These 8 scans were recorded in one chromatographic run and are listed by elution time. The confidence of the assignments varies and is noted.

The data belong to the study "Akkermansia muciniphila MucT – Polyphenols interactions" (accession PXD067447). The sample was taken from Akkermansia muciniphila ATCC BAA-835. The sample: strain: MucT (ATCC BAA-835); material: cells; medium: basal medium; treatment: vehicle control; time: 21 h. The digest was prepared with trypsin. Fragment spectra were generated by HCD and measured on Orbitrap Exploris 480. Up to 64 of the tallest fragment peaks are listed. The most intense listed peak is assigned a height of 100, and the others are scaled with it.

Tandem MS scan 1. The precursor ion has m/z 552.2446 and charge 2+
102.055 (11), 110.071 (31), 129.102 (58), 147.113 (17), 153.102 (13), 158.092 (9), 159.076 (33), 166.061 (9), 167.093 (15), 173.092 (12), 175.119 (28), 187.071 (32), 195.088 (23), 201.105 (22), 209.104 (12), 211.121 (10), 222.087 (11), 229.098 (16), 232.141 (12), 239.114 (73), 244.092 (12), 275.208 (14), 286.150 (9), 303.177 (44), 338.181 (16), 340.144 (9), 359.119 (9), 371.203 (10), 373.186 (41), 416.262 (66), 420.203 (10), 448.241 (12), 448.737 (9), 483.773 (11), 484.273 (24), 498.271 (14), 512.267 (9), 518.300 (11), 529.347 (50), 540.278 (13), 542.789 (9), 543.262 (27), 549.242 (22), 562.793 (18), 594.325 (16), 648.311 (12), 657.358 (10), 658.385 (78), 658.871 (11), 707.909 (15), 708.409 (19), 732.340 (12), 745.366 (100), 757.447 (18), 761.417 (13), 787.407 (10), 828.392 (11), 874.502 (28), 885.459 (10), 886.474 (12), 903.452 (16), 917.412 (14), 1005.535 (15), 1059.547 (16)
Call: DAGDPVEC[+71.0371]AR
Chance of being right: 75%
Next best: -
Peak identities: {"imm E": 102.055, "y1-NH3+": 158.092, "a2+": 159.076, "y1+": 175.119, "b2+": 187.071, "b3+": 244.092, "b4+": 359.119, "y6++": 373.186, "y3+": 420.203, "y4+": 549.242, "y5+": 648.311, "y6+": 745.366, "y8+": 917.412}

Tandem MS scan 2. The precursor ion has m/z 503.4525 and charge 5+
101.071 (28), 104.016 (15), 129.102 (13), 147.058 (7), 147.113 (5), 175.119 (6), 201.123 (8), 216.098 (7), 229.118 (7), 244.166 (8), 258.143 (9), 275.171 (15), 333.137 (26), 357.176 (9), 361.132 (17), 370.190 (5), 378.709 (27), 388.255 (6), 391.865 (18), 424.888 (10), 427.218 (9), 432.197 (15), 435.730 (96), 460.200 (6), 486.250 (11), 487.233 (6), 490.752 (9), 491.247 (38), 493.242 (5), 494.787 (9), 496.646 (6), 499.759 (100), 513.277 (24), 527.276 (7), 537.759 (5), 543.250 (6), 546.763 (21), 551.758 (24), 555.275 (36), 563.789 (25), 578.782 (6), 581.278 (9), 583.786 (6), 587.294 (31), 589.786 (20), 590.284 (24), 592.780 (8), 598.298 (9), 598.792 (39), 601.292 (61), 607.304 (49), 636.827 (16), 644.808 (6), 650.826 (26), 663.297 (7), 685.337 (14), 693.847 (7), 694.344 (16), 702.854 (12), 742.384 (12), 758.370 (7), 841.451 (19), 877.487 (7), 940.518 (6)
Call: C[+71.0371]WVNKRDEVVSQQNSRPSGPR
Chance of being right: 75%
Next best: -
Peak identities: {"imm Q": 101.071, "a1+": 147.058, "y1+": 175.119, "internal EV-CO": 201.123, "internal SQ": 216.098, "internal EV": 229.118, "a2+": 333.137, "b2+": 361.132, "y7++": 378.709, "y8-NH3++": 427.218, "y8++": 435.730, "b3+": 460.200, "b7++": 487.233, "y9-H2O++": 490.752, "y9-NH3++": 491.247, "y9++": 499.759, "y5+": 513.277, "b8-NH3++": 543.250, "b8++": 551.758, "y10-NH3++": 555.275, "y10++": 563.789, "b9-NH3++": 592.780, "y11-H2O++": 598.298, "y11-NH3++": 598.792, "b9++": 601.292, "y11++": 607.304, "b10++": 650.826, "b11-H2O++": 685.337, "b11++": 694.344, "b12++": 758.370}

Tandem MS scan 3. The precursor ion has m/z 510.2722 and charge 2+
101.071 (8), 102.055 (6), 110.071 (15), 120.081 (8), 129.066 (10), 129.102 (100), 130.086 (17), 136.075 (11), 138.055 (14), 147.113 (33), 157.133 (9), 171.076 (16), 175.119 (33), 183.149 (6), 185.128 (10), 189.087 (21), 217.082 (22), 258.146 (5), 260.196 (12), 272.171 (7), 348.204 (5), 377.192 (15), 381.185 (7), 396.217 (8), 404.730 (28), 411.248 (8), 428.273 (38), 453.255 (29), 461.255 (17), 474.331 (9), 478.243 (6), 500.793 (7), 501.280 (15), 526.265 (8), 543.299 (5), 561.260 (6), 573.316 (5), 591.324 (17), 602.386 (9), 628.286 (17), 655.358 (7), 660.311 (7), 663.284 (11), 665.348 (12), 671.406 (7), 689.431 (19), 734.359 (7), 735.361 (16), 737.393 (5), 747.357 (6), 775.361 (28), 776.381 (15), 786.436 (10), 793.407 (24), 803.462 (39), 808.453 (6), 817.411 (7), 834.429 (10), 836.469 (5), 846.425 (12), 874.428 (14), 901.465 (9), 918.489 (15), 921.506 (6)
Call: TDNSQTILK
Chance of being right: 99%
Next best: -
Monoisotopic mass: 1018.5295 Da | Matched intensity: 34% | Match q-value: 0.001 | Cleavage: one end was not made by the enzyme | Residues the ladder does not order: N3-S4, T6-I7
Peak identities: {"imm Q": 101.071, "y1-H2O+": 129.102, "y1-NH3+": 130.086, "y1+": 147.113, "a2+": 189.087, "b2+": 217.082, "y2+": 260.196, "y4+": 474.331, "y5+": 602.386, "y6-H2O+": 671.406, "y7-NH3+": 786.436, "y7+": 803.462, "y8-NH3+": 901.465, "y8+": 918.489}

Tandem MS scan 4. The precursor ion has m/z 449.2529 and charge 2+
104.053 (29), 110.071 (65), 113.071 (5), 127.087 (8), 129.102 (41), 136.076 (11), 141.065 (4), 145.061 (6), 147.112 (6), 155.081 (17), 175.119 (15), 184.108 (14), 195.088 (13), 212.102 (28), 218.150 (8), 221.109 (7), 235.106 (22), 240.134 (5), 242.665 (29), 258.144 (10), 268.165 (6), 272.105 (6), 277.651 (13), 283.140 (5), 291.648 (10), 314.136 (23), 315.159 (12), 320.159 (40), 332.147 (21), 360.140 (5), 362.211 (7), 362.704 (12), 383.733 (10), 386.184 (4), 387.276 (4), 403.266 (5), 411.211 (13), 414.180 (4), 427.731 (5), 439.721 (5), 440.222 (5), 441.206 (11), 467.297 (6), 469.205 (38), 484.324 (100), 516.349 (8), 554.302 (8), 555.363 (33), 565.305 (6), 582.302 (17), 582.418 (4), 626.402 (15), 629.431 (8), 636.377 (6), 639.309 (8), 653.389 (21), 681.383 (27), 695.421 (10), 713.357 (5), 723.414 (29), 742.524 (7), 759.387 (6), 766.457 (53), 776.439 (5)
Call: MAS[-18.0106]AAPVIR
Chance of being right: 90%
Next best: -
Monoisotopic mass: 896.4902 Da | Matched intensity: 37% | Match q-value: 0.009 | Residues the ladder does not order: V7-I8
Peak identities: {"imm M": 104.053, "y1+": 175.119, "internal AS[-18.0106]A": 212.102, "internal AAP": 240.134, "y4++": 242.665, "internal APV": 268.165, "b3+": 272.105, "internal AS[-18.0106]AA": 283.140, "y8++": 383.733, "a5+": 386.184, "y3+": 387.276, "b5+": 414.180, "y4-NH3+": 467.297, "y4+": 484.324, "y5+": 555.363, "y6+": 626.402, "y7+": 695.421, "y8+": 766.457}

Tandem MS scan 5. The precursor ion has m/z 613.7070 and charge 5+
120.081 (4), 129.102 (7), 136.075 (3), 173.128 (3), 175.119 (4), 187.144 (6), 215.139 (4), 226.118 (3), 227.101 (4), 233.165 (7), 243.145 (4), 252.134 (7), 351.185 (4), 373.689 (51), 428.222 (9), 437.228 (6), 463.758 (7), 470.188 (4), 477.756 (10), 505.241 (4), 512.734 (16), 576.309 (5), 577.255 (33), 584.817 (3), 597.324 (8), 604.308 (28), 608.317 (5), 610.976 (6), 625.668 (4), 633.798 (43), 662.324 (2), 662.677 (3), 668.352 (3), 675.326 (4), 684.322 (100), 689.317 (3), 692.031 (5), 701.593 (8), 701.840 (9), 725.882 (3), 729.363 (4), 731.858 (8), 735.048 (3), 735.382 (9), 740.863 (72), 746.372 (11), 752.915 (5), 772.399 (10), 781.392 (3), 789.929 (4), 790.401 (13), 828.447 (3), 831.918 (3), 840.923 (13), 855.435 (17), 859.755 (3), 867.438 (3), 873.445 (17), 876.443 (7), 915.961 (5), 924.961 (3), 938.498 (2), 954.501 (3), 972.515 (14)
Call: FIPEQDMEAQGYGKYLPLLHREGTDR selected as M+1
Chance of being right: 65%
Next best: -
Peak identities: {"imm F": 120.081, "imm Y": 136.075, "y1+": 175.119, "a2+": 233.165, "y5+": 577.255, "y10++": 597.324, "y16+++": 625.668, "y17+++": 668.352, "y18+++": 692.031, "y19+++": 735.048, "y19+++ M+1": 735.382, "y22+++": 859.755}

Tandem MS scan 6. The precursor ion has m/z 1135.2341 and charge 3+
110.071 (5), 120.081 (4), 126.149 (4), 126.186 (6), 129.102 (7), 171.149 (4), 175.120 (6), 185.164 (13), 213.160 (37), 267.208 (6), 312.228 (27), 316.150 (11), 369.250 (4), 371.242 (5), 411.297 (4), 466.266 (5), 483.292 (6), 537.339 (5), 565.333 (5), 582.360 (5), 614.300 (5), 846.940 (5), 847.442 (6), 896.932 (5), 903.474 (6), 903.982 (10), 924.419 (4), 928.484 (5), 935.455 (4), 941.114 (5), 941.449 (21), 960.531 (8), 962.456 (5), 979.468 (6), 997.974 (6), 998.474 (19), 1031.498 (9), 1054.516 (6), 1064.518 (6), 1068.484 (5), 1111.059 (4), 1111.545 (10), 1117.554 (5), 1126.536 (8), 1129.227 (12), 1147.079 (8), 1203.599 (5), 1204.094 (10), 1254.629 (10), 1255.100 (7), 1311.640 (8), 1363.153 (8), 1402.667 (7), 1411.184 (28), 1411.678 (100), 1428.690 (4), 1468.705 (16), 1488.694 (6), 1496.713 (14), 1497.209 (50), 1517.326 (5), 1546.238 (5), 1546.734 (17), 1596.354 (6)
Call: VLVVGNPCNTN[+0.9840]ALIAMHNASGVPSDRFFAMTR
Chance of being right: 55%
Next best: VLVVGNPCN[+0.9840]TNALIAMHNASGVPSDRFFAMTR - 30%
Localization is not certain.
Peak identities, assuming the first: {"imm H": 110.071, "imm F": 120.081, "y1+": 175.120, "a2+": 185.164, "b2+": 213.160, "b3+": 312.228, "internal LVVG": 369.250, "b4+": 411.297, "b6-NH3+": 565.333, "b6+": 582.360, "y10++": 614.300, "y16++": 896.932, "y7+": 928.484, "y17++": 962.456, "y18++": 997.974, "y29+++": 1031.498, "y19++": 1054.516, "y30+++": 1064.518, "y20++": 1111.059, "prec-H2O+++": 1129.227, "y22++": 1204.094, "y23++": 1254.629, "y24++": 1311.640, "y25++": 1363.153, "y26-H2O++": 1402.667, "y26++": 1411.678, "y27++": 1468.705, "y28-NH3++": 1488.694, "y28++": 1497.209, "y29++": 1546.734}

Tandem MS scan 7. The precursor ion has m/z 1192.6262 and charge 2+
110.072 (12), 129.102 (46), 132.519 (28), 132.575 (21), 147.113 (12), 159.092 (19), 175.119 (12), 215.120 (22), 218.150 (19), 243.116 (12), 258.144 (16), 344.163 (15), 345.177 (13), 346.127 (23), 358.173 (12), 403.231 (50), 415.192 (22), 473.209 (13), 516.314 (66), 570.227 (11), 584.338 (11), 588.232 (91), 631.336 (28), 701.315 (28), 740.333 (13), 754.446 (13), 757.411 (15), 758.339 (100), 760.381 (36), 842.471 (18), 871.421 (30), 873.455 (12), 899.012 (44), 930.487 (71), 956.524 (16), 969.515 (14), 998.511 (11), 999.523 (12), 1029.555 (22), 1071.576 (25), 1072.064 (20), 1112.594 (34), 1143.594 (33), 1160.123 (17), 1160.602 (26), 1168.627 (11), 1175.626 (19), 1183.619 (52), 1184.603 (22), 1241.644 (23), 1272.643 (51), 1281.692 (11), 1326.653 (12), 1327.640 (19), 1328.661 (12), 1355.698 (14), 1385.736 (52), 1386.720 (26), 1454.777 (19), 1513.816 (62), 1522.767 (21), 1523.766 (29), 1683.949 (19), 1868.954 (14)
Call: [+26.0157]-CITEDLGIKLENVGIEDLGQAK
Chance of being right: 75%
Next best: -
Peak identities: {"y1-H2O+": 129.102, "y1+": 147.113, "a2+": 215.120, "y2+": 218.150, "b2+": 243.116, "b3+": 344.163, "internal TED": 346.127, "y4+": 403.231, "b4+": 473.209, "y5+": 516.314, "b5-H2O+": 570.227, "b5+": 588.232, "y6+": 631.336, "b6+": 701.315, "b7-H2O+": 740.333, "y14++": 757.411, "b7+": 758.339, "y7+": 760.381, "y16++": 842.471, "b8+": 871.421, "y8+": 873.455, "y17++": 899.012, "y9+": 930.487, "y18++": 956.524, "b9+": 999.523, "y10+": 1029.555, "y20++": 1071.576, "b10+": 1112.594, "y11+": 1143.594, "prec-H2O++": 1183.619, "b11+": 1241.644, "y12+": 1272.643, "b12+": 1355.698, "y13+": 1385.736, "b13+": 1454.777, "y14+": 1513.816, "y16+": 1683.949, "b17+": 1868.954}

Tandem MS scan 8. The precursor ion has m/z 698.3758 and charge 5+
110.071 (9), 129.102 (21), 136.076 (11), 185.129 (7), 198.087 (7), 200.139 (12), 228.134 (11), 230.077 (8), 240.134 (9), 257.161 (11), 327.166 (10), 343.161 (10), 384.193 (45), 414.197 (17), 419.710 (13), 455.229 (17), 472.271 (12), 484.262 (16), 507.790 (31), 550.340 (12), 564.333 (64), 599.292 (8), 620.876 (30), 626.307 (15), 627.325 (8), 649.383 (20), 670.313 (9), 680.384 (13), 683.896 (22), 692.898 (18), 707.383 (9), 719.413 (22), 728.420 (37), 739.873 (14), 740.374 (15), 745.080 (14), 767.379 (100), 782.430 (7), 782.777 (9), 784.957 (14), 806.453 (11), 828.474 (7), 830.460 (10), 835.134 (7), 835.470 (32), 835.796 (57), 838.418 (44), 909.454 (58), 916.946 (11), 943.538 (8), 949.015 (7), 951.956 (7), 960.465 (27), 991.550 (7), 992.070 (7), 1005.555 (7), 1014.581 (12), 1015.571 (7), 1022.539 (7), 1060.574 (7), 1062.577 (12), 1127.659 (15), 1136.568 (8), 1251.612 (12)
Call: YKDRPGIIALIGSALSSN[-17.0265]GINIDNIAAPADHATR
Chance of being right: 70%
Next best: -
Peak identities: {"imm H": 110.071, "imm Y": 136.076, "internal IA": 185.129, "internal IN-CO": 200.139, "internal IN": 228.134, "internal DN": 230.077, "internal AAP": 240.134, "internal NID": 343.161, "y7++": 384.193, "internal DNIA": 414.197, "y8++": 419.710, "y9++": 455.229, "b8++": 472.271, "y4+": 484.262, "b9++": 507.790, "b10++": 564.333, "y5+": 599.292, "b11++": 620.876, "y12++": 626.307, "b12++": 649.383, "b13-H2O++": 683.896, "b13++": 692.898, "b14-H2O++": 719.413, "b14++": 728.420, "y14++": 739.873, "y14++ M+1": 740.374, "y7+": 767.379, "b15++": 784.957, "b16++": 828.474, "b7+": 830.460, "y8+": 838.418, "y9+": 909.454, "y18++": 916.946, "b8+": 943.538, "b19++": 949.015, "y19-NH3++": 951.956, "y19++": 960.465, "b20++": 1005.555, "b9+": 1014.581, "y10+": 1022.539, "b21++": 1062.577, "b10+": 1127.659, "y11+": 1136.568, "y12+": 1251.612}